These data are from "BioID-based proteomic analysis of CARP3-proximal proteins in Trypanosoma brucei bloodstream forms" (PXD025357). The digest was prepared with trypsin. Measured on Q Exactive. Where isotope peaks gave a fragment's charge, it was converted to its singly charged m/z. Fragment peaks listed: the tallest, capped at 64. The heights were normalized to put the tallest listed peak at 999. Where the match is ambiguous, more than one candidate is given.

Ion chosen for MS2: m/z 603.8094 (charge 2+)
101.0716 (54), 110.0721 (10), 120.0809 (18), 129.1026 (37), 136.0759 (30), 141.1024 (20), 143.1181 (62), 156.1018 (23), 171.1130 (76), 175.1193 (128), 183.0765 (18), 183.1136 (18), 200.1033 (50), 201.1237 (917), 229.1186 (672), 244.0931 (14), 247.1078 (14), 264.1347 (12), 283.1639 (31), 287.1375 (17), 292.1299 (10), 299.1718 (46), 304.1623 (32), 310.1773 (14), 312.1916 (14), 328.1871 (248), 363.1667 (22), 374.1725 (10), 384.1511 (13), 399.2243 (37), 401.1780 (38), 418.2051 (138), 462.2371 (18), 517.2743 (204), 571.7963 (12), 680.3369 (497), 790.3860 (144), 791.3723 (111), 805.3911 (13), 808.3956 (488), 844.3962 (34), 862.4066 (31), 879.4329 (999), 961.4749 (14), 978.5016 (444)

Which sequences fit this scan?
DIVAQYVNER (confident)

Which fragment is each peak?
m/z 879.4329: y7
m/z 201.1237: a2
m/z 229.1186: b2
m/z 680.3369: y5
m/z 808.3956: y6
m/z 978.5016: y8
m/z 328.1871: b3
m/z 517.2743: y4
m/z 790.3860: y6-H2O
m/z 418.2051: y3
m/z 175.1193: y1
m/z 791.3723: y6-NH3
m/z 171.1130: internal VA
m/z 143.1181: internal VA-CO
m/z 101.0716: immonium Q
m/z 200.1033: internal AQ
m/z 299.1718: internal VAQ
m/z 401.1780: y3-NH3
m/z 399.2243: b4
m/z 304.1623: y2
m/z 862.4066: y7-NH3
m/z 136.0759: immonium Y
m/z 363.1667: internal AQY
m/z 462.2371: internal VAQY
m/z 287.1375: y2-NH3
m/z 310.1773: b3-H2O
m/z 244.0931: internal NE
m/z 961.4749: y8-NH3
m/z 264.1347: internal QY-CO
m/z 292.1299: internal QY

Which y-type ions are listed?
y1, y2, y3, y4, y5, y6, y7 and y8.

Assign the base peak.
The ion observed at m/z 879.4329 is y7. It represents the last 7 residues (AQYVNER), charge 1+.

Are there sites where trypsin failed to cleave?
None were missed.

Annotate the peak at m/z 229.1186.
mz=229.1186; ion=b2; description=the first 2 residues (DI), charge 1+